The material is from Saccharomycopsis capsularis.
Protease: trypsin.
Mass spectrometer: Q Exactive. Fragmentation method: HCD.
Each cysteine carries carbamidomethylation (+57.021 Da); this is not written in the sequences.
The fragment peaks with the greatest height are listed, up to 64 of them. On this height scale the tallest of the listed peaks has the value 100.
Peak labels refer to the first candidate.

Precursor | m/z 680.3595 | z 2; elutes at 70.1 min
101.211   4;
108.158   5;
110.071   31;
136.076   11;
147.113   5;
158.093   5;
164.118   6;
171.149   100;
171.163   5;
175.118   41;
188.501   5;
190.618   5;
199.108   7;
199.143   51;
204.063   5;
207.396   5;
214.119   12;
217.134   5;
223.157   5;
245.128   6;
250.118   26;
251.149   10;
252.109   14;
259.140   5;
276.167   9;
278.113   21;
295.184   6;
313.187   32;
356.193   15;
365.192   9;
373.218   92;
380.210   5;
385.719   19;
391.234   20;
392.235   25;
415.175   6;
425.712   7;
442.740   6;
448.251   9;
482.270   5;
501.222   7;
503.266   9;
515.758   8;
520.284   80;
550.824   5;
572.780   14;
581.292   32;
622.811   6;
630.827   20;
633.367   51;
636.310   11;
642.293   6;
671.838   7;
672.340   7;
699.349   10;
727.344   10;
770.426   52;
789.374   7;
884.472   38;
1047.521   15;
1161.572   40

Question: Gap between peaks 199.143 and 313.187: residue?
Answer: The match is asparagine (N): gap 114.044, residue mass 114.043.

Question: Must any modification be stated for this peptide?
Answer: No, none to report.

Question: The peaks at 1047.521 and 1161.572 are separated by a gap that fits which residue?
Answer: Observed 114.051, residue mass 114.043, matched to asparagine (N).

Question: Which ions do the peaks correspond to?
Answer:
m/z 175.118: y1 +R
m/z 276.167: y2 +T
m/z 373.218: y3 +P
m/z 520.284: y4 +F
m/z 633.367: y5 +L
m/z 770.426: y6 +H
m/z 385.719: y6 2+
m/z 884.472: y7 +N
m/z 442.740: y7 2+
m/z 1047.521: y8 +Y
m/z 1161.572: y9 +N
m/z 581.292: y9 2+
m/z 630.827: y10 2+ +V
m/z 199.143: b2 +VV
m/z 313.187: b3 +N
m/z 727.344: b6 +YNH
m/z 158.093: y1-NH3
m/z 259.140: y2-NH3
m/z 356.193: y3-NH3
m/z 503.266: y4-NH3
m/z 515.758: y8-NH3 2+
m/z 572.780: y9-NH3 2+
m/z 171.149: a2
m/z 671.838: prec-NH3 2+
m/z 199.108: int. PT
m/z 214.119: int. VN
m/z 217.134: int. FP-CO
m/z 223.157: int. HL-CO
m/z 245.128: int. FP
m/z 250.118: int. NY-CO
m/z 251.149: int. HL
m/z 252.109: int. NH
m/z 278.113: int. NY
m/z 365.192: int. NHL
m/z 110.071: immonium H
m/z 136.076: immonium Y
m/z 672.340: prec-NH3 2+ 13C

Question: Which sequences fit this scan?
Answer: {"VVNYNHLFPTR": 0.99}

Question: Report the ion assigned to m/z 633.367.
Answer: At m/z 633.367 the ion is y5, which denotes the last 5 residues (LFPTR), charge 1+.

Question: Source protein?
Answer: Ribosomal 60S subunit protein L27A (DASC09_023840, A0AAV5QKB6, Saccharomycopsis crataegensis), residues 74 to 84.